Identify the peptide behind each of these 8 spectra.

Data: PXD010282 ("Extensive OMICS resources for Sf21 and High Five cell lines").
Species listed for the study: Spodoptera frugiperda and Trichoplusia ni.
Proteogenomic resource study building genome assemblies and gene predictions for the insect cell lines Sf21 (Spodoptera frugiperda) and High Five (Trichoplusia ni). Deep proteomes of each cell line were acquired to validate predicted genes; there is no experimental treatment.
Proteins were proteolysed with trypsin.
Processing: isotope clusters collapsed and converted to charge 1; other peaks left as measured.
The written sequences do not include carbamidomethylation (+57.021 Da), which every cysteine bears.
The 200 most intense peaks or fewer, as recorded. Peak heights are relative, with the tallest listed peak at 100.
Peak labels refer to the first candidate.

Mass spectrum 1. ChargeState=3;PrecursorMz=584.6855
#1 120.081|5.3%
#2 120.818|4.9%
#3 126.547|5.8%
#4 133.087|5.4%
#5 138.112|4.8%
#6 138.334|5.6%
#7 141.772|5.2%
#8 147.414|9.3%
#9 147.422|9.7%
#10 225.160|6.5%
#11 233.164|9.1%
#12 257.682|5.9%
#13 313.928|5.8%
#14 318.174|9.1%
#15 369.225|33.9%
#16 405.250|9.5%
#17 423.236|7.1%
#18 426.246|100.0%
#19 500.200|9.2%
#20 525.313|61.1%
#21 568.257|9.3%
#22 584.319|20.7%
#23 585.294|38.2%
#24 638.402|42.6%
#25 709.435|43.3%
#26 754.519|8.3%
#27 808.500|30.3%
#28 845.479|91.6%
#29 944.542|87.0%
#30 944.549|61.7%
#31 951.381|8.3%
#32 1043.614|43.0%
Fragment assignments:
| m/z | ion |
|---|---|
| 369.225 | y3 +PPR |
| 426.246 | y4 +G |
| 525.313 | y5 +V |
| 638.402 | y6 +I |
| 709.435 | y7 +A |
| 808.500 | y8 +V |
| 845.479 | b8 |
| 944.542 | b9 +V |
| 1043.614 | b10 +V |
| 405.250 | internal PPPI |
Candidates:
  TPLEPPPIVVAIVGPPR | 90%

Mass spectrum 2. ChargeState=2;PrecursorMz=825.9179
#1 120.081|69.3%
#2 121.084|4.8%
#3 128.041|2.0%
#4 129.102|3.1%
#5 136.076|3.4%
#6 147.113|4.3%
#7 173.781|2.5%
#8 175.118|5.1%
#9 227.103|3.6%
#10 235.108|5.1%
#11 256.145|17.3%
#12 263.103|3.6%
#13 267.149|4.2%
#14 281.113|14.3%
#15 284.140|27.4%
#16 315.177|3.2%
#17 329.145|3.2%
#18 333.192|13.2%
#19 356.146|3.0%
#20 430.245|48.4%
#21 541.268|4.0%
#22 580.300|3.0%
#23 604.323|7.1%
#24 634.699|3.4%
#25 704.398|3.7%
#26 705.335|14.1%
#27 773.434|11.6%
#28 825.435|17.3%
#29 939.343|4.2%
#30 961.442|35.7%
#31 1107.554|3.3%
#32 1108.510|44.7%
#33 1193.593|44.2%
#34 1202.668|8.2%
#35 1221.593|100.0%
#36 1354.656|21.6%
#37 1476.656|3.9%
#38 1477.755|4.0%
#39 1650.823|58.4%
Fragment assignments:
| m/z | ion |
|---|---|
| 147.113 | y1 +K |
| 333.192 | y2 +W |
| 430.245 | y3 +P |
| 1202.668 | y9 |
| 263.103 | b2 +DF |
| 961.442 | b8 |
| 1108.510 | b9 +F |
| 1221.593 | b10 +L |
| 129.102 | y1-H2O |
| 235.108 | a2 |
| 1193.593 | a10 |
| 1650.823 | precursor |
| 256.145 | internal PW-CO |
| 284.140 | internal PW |
| 120.081 | immonium F |
| 121.084 | immonium F+i |
Candidates:
  DFADIRQDFLPWK | 99%

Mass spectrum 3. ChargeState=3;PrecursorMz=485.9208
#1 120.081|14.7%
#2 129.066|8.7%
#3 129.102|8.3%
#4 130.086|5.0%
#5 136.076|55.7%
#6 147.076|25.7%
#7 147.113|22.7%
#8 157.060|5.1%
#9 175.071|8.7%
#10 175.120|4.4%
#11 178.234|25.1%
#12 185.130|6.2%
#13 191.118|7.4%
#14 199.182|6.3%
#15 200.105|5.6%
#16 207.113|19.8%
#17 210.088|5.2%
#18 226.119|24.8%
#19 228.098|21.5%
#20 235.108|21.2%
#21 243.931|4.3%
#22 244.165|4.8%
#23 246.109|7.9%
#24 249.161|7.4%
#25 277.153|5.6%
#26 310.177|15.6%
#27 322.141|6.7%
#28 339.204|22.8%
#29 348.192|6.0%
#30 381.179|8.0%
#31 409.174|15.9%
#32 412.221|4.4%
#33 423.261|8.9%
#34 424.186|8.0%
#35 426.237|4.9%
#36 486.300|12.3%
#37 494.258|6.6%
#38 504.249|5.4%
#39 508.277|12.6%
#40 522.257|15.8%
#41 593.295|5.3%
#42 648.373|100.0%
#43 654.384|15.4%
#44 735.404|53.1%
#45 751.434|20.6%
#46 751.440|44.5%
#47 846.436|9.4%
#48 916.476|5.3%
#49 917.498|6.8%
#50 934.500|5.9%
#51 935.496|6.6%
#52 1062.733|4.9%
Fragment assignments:
| m/z | ion |
|---|---|
| 147.113 | y1 +K |
| 310.177 | y2 +Y |
| 423.261 | y3 +L |
| 648.373 | y5 +PQ |
| 735.404 | y6 +S |
| 934.500 | y8 +AQ |
| 175.071 | b2 +SS |
| 246.109 | b3 +A |
| 409.174 | b4 +Y |
| 522.257 | b5 +L |
| 593.295 | b6 +A |
| 129.102 | y1-H2O |
| 130.086 | y1-NH3 |
| 846.436 | y7-NH3 |
| 157.060 | b2-H2O |
| 228.098 | b3-H2O |
| 504.249 | b5-H2O |
| 147.076 | a2 |
| 381.179 | a4 |
| 494.258 | a5 |
| 185.130 | internal LA |
| 200.105 | internal AQ |
| 207.113 | internal AY-CO |
| 226.119 | internal PQ |
| 235.108 | internal AY |
| 249.161 | internal YL-CO |
| 277.153 | internal YL |
| 322.141 | internal SAY |
| 339.204 | internal PQL |
| 348.192 | internal AYL |
| 426.237 | internal SPQL |
| 136.076 | immonium Y |
| 935.496 | y8+i |
Candidates:
  SSAYLAQSPQLYK | 99%

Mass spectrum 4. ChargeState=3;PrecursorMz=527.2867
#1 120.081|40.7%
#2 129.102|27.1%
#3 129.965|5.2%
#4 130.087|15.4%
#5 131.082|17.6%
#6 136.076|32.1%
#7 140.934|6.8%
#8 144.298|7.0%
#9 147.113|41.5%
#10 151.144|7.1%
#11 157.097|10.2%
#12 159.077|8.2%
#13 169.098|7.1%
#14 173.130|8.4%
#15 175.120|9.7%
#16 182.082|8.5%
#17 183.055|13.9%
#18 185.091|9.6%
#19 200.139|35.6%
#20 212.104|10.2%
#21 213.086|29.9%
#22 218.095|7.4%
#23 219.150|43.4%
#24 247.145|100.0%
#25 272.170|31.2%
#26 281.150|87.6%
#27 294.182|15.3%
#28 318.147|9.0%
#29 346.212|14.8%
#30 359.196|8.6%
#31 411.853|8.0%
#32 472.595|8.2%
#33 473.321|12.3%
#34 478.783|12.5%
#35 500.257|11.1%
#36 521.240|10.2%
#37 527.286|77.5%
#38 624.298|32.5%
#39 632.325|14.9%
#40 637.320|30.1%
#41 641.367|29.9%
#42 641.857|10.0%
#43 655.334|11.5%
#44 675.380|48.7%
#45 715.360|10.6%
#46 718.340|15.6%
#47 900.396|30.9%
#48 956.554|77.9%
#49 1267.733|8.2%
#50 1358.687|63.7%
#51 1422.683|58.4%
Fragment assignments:
| m/z | ion |
|---|---|
| 147.113 | y1 +K |
| 473.321 | y4 +GRI |
| 675.380 | y6 +SD |
| 956.554 | y9 +PAL |
| 478.783 | y9²⁺ |
| 641.367 | y12²⁺ +PDI |
| 185.091 | b2 +SP |
| 624.298 | b6 |
| 129.102 | y1-H2O |
| 130.087 | y1-NH3 |
| 200.139 | y3-NH3²⁺ |
| 157.097 | a2 |
| 527.286 | precursor³⁺ |
Candidates:
  SPNPDIPALSDGRIK | 90%

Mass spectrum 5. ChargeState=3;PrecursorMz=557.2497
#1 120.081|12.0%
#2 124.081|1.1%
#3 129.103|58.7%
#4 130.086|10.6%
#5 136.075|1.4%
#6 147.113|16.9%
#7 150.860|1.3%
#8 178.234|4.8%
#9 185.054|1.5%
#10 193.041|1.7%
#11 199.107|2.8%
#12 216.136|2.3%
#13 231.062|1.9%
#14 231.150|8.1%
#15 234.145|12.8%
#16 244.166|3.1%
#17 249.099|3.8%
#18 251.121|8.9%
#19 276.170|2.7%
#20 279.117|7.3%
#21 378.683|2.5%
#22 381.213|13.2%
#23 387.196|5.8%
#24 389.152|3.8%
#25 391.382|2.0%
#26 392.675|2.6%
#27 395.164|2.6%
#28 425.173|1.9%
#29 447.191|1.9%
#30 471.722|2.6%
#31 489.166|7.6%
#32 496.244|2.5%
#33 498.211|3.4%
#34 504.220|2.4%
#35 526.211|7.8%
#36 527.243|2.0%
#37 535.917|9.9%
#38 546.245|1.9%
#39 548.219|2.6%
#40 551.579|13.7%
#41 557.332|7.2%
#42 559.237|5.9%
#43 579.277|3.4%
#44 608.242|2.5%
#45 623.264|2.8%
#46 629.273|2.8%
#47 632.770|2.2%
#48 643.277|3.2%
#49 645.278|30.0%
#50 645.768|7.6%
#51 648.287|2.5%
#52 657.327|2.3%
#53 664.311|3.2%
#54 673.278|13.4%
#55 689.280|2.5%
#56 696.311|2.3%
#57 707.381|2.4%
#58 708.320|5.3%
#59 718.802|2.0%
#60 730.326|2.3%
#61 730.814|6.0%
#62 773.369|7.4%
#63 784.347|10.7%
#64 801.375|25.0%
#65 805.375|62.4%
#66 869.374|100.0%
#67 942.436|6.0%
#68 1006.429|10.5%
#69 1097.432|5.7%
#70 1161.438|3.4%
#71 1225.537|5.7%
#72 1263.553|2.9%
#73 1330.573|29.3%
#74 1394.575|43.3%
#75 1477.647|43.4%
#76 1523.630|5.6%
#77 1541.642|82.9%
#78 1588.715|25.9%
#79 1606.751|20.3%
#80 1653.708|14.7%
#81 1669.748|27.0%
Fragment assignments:
| m/z | ion |
|---|---|
| 147.113 | y1 +K |
| 234.145 | y2 +S |
| 381.213 | y3 +F |
| 496.244 | y4 +D |
| 643.277 | y5 +M(ox) |
| 869.374 | y7 +PE |
| 1006.429 | y8 +H |
| 1394.575 | y11 +MEQ |
| 1541.642 | y12 +F |
| 276.170 | b2 +KF |
| 664.311 | b5 +MEQ |
| 801.375 | b6 +H |
| 718.802 | b11²⁺ |
| 1523.630 | b12 +S |
| 129.103 | y1-H2O |
| 130.086 | y1-NH3 |
| 216.136 | y2-H2O |
| 579.277 | y5-CH4SO |
| 708.320 | y6-CH4SO |
| 805.375 | y7-CH4SO |
| 942.436 | y8-CH4SO |
| 559.237 | y9-NH3²⁺ |
| 623.264 | y10-H2O²⁺ |
| 1330.573 | y11-CH4SO |
| 689.280 | y11-NH3²⁺ |
| 1477.647 | y12-CH4SO |
| 784.347 | b6-NH3 |
| 392.675 | b6-NH3²⁺ |
| 1225.537 | b10-CH4SO |
| 535.917 | precursor-CH4SO³⁺ |
| 551.579 | precursor-NH3³⁺ |
| 1669.748 | precursor |
| 251.121 | internal FM-CO |
| 279.117 | internal FM |
| 389.152 | internal MEQ |
| 489.166 | internal PEM(ox)D |
| 526.211 | internal MEQH |
| 120.081 | immonium F |
Candidates:
  KFMEQHPEM(ox)DFSK | 99%

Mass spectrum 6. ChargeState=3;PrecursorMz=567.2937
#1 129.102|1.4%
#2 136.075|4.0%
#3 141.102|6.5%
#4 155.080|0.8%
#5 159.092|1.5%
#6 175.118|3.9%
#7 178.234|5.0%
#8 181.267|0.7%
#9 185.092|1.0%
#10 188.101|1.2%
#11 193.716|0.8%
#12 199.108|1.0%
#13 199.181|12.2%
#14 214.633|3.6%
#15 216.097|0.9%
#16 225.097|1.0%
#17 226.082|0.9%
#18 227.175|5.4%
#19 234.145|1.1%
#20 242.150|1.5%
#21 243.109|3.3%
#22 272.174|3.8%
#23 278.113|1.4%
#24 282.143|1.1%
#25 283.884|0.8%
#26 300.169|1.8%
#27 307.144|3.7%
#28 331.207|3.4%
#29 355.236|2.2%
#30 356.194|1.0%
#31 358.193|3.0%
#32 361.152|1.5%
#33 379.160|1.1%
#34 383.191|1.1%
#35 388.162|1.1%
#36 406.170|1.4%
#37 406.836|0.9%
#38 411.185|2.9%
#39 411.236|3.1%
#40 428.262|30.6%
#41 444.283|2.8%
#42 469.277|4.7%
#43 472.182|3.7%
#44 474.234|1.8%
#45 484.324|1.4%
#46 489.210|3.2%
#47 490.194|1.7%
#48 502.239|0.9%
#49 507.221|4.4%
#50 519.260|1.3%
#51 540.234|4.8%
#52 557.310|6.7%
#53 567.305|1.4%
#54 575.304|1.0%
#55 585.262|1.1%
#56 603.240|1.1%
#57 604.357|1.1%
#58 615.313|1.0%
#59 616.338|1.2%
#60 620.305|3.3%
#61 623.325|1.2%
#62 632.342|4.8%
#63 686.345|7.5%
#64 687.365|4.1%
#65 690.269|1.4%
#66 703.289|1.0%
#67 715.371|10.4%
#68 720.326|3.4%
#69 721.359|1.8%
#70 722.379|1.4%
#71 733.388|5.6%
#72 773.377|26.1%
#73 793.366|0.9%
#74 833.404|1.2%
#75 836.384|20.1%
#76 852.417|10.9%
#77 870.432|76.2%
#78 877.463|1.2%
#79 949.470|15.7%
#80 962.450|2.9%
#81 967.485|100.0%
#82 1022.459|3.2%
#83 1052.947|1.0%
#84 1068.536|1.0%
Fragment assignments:
| m/z | ion |
|---|---|
| 175.118 | y1 +R |
| 331.207 | y3 +GV |
| 428.262 | y4 +P |
| 214.633 | y4²⁺ |
| 557.310 | y5 +E |
| 686.345 | y6 +E |
| 773.377 | y7 +S |
| 870.432 | y8 +P |
| 967.485 | y9 +P |
| 1068.536 | y10 +T |
| 227.175 | b2 +LL |
| 355.236 | b3 +Q |
| 469.277 | b4 +N |
| 632.342 | b5 +Y |
| 733.388 | b6 +T |
| 411.236 | y4-NH3 |
| 852.417 | y8-H2O |
| 949.470 | y9-H2O |
| 615.313 | b5-NH3 |
| 715.371 | b6-H2O |
| 199.181 | a2 |
| 155.080 | internal PG |
| 185.092 | internal PS |
| 199.108 | internal TP |
| 242.150 | internal LQ |
| 243.109 | internal QN |
| 278.113 | internal NY |
| 282.143 | internal PPS |
| 356.194 | internal LQN |
| 361.152 | internal NYT-H2O |
| 379.160 | internal NYT |
| 383.191 | internal TPPS |
| 406.170 | internal QNY |
| 411.185 | internal PPSE |
| 507.221 | internal QNYT |
| 519.260 | internal LQNY |
| 540.234 | internal PPSEE |
| 136.075 | immonium Y |
Candidates:
  LLQNYTPPSEEPGVR | 99%

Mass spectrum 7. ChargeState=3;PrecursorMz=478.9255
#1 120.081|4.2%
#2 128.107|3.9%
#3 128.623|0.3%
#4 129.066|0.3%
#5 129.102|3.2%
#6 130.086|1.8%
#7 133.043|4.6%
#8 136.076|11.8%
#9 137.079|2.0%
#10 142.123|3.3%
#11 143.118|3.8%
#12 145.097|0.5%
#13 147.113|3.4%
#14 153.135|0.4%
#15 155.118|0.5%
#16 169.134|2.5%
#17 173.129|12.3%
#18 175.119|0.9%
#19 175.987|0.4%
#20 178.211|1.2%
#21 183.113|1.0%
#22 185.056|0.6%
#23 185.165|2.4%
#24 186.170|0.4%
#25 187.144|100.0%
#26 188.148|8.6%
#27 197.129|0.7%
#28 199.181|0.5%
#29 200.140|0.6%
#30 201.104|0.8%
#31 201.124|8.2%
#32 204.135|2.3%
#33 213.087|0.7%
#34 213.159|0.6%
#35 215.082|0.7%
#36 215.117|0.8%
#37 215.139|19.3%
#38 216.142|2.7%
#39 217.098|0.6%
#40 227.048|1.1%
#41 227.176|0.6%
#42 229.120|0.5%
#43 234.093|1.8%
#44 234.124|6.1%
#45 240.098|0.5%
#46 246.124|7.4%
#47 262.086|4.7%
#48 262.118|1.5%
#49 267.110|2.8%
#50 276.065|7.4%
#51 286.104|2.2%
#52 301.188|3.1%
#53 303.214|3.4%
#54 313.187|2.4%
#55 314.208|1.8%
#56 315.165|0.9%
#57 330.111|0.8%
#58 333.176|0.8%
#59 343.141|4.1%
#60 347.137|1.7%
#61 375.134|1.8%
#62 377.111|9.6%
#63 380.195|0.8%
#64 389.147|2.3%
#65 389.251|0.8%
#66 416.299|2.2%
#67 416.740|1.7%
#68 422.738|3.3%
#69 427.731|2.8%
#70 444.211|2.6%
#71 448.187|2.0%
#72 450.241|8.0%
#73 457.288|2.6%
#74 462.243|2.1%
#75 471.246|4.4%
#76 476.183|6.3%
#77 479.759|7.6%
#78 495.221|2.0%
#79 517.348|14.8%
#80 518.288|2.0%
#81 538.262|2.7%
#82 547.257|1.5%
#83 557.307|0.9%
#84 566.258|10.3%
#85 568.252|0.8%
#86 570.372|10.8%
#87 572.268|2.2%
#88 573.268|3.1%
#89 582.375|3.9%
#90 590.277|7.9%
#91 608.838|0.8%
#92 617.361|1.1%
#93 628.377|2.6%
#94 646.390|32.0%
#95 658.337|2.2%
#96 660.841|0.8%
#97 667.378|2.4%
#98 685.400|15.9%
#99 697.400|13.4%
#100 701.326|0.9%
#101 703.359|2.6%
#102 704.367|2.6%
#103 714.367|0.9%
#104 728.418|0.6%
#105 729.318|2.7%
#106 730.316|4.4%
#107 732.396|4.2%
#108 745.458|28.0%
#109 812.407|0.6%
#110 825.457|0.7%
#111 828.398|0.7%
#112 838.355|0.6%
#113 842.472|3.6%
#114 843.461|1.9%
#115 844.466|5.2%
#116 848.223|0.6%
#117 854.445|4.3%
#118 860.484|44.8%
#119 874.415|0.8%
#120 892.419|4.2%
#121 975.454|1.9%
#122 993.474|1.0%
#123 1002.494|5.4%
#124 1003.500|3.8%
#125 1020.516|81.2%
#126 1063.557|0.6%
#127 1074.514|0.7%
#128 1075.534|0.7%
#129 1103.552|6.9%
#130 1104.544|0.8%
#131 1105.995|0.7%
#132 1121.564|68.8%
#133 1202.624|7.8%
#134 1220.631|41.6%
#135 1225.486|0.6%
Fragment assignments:
| m/z | ion |
|---|---|
| 147.113 | y1 +K |
| 303.214 | y2 +R |
| 416.299 | y3 +L |
| 517.348 | y4 +T |
| 646.390 | y5 +E |
| 745.458 | y6 +V |
| 860.484 | y7 +D |
| 1020.516 | y8 +C |
| 1121.564 | y9 +T |
| 1220.631 | y10 +V |
| 215.139 | b2 +TI |
| 314.208 | b3 +V |
| 129.102 | y1-H2O |
| 130.086 | y1-NH3 |
| 200.140 | y3-NH3²⁺ |
| 628.377 | y5-H2O |
| 842.472 | y7-H2O |
| 843.461 | y7-NH3 |
| 1103.552 | y9-H2O |
| 1202.624 | y10-H2O |
| 197.129 | b2-H2O |
| 187.144 | a2 |
| 173.129 | internal VT-CO |
| 183.113 | internal VT-H2O |
| 185.165 | internal IV-CO |
| 201.124 | internal VT |
| 213.159 | internal IV |
| 229.120 | internal VE |
| 234.093 | internal TC-CO |
| 262.086 | internal TC |
| 276.065 | internal CD |
| 375.134 | internal CDV |
| 377.111 | internal TCD |
| 476.183 | internal VTCD |
| 133.043 | immonium C(cam) |
| 186.170 | internal IV-CO+i |
| 188.148 | a2+i |
| 216.142 | b2+i |
Candidates:
  TIVTCDVETLRK | 99%

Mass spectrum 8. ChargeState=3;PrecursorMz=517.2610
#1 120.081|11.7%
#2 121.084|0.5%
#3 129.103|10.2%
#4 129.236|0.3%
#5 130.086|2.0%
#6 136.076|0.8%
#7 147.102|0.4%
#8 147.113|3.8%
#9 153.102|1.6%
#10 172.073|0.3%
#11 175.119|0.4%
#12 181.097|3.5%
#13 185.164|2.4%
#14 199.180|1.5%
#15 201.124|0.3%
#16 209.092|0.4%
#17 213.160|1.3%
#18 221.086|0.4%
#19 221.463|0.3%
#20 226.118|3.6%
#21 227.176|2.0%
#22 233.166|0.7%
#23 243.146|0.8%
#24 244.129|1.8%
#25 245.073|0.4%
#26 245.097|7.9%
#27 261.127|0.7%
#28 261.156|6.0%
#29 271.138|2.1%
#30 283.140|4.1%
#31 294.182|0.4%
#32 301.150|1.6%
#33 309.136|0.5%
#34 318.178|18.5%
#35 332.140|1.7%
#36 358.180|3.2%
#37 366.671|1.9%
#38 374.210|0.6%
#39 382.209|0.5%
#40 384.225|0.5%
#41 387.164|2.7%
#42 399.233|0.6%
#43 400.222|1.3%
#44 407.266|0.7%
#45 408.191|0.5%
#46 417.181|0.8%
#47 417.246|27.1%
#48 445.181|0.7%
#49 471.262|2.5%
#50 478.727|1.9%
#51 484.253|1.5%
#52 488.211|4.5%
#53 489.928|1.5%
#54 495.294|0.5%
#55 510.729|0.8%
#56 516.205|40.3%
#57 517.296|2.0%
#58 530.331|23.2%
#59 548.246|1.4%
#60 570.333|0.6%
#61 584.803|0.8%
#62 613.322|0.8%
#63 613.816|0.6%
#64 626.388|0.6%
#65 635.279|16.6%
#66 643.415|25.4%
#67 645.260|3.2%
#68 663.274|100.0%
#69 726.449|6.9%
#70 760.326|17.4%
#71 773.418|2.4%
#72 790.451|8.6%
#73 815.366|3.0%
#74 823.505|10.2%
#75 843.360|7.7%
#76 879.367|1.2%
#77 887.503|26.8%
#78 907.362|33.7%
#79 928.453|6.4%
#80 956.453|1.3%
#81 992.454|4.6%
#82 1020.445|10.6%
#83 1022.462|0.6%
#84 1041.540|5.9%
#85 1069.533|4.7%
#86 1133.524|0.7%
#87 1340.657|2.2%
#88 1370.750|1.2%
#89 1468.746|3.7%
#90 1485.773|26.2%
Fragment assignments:
| m/z | ion |
|---|---|
| 147.113 | y1 +K |
| 261.156 | y2 +N |
| 318.178 | y3 +G |
| 417.246 | y4 +V |
| 530.331 | y5 +L |
| 643.415 | y6 +L |
| 790.451 | y7 +M(ox) |
| 887.503 | y8 +P |
| 387.164 | b3 +DRD |
| 663.274 | b5 +EF |
| 332.140 | b5²⁺ |
| 760.326 | b6 +P |
| 907.362 | b7 +M(ox) |
| 1020.445 | b8 +L |
| 510.729 | b8²⁺ |
| 1133.524 | b9 +L |
| 129.103 | y1-H2O |
| 130.086 | y1-NH3 |
| 243.146 | y2-H2O |
| 244.129 | y2-NH3 |
| 301.150 | y3-NH3 |
| 399.233 | y4-H2O |
| 400.222 | y4-NH3 |
| 626.388 | y6-NH3 |
| 726.449 | y7-CH4SO |
| 773.418 | y7-NH3 |
| 823.505 | y8-CH4SO |
| 1370.750 | y12-CH4SO |
| 645.260 | b5-H2O |
| 843.360 | b7-CH4SO |
| 445.181 | b7-H2O²⁺ |
| 956.453 | b8-CH4SO |
| 1069.533 | b9-CH4SO |
| 635.279 | a5 |
| 879.367 | a7 |
| 992.454 | a8 |
| 172.073 | internal GN |
| 185.164 | internal LV-CO |
| 199.180 | internal LL-CO |
| 213.160 | internal LV |
| 227.176 | internal LL |
| 245.097 | internal PM(ox) |
| 261.127 | internal M(ox)L |
| 271.138 | internal VGN |
| 358.180 | internal PM(ox)L |
| 374.210 | internal M(ox)LL |
| 384.225 | internal LVGN |
| 471.262 | internal PM(ox)LL |
| 548.246 | internal RDEF |
| 570.333 | internal PM(ox)LLV |
| 120.081 | immonium F |
| 121.084 | immonium F+i |
Candidates:
  DRDEFPM(ox)LLVGNK | 99%